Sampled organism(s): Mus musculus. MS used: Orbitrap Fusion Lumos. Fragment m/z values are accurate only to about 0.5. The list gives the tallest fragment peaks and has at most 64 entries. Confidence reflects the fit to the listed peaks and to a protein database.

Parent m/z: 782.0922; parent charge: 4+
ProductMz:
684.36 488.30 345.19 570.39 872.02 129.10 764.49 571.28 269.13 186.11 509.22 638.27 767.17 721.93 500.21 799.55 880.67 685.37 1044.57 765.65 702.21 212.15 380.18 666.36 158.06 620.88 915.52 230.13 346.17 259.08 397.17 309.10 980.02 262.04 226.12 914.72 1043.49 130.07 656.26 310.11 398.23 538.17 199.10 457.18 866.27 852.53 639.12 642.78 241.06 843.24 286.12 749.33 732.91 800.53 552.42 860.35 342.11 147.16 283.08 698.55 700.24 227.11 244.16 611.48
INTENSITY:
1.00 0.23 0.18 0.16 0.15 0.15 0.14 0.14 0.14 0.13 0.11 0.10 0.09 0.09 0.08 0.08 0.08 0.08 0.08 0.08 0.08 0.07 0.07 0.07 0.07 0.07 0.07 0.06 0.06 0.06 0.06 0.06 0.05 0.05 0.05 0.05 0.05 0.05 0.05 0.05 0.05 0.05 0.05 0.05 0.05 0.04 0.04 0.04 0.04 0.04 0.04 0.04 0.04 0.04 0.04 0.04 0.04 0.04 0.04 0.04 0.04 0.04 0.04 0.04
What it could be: unassigned
Observed mass: 3124.340 Da